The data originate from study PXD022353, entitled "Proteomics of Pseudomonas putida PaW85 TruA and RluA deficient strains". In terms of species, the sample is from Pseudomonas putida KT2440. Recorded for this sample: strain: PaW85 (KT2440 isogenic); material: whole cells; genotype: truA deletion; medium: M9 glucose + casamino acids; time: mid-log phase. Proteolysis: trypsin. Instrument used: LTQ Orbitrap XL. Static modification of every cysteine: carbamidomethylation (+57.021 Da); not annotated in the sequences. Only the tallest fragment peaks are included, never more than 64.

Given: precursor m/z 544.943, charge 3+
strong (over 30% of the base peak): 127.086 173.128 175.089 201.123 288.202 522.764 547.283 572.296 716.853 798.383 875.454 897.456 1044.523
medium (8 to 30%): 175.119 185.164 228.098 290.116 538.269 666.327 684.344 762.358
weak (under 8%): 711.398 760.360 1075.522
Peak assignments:
173.128,a2
175.119,y1
201.123,b2
290.116,int(TGM)
522.764,y9^2
547.283,y5
572.296,y10^2
666.327,y12^2
684.344,y6
716.853,y13^2
760.360,y14^2
798.383,y7
897.456,y8
1044.523,y9
Interpretation: ISTGMVFVNHPSTSR
Confidence in the match: secure
Modified residues: none
Formula: C70H113N21O22S
Theoretical neutral mass: 1631.8090 Da
Cleavages seen: 10 of 14
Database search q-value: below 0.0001
Species: Pseudomonas putida
Neutral mass: 1631.807 Da